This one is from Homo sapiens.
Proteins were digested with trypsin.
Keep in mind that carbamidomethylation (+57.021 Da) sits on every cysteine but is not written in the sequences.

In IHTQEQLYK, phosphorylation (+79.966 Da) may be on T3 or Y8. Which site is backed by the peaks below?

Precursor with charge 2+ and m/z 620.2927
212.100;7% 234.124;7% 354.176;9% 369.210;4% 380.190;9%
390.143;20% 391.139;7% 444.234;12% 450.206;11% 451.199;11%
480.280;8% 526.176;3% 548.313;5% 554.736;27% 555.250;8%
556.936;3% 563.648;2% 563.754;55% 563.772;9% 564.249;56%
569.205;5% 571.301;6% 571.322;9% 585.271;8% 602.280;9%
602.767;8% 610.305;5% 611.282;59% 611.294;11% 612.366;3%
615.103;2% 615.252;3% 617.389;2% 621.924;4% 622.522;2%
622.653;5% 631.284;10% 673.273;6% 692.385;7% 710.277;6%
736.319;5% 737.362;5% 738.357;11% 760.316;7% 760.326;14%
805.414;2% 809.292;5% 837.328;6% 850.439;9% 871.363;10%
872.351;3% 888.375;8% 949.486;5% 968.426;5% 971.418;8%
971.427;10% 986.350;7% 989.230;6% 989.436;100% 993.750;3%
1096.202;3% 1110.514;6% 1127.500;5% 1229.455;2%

y2 at 390.143, y4 at 631.284 and y5 at 760.326 can be explained by Y8 but not by T3. It is on Y8, making the peptide IHTQEQLY[Phospho]K.

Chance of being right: 99%
Assignments: 390.14 is y2, 631.28 is y4, 760.33 is y5, 888.38 is y6, 989.44 is y7, 563.75 is y8^2, 737.36 is b6, 850.44 is b7, 871.36 is y6-NH3, 971.43 is y7-H2O, 554.74 is y8-H2O^2, 571.30 is p-H3PO4^2, 611.28 is p-H2O^2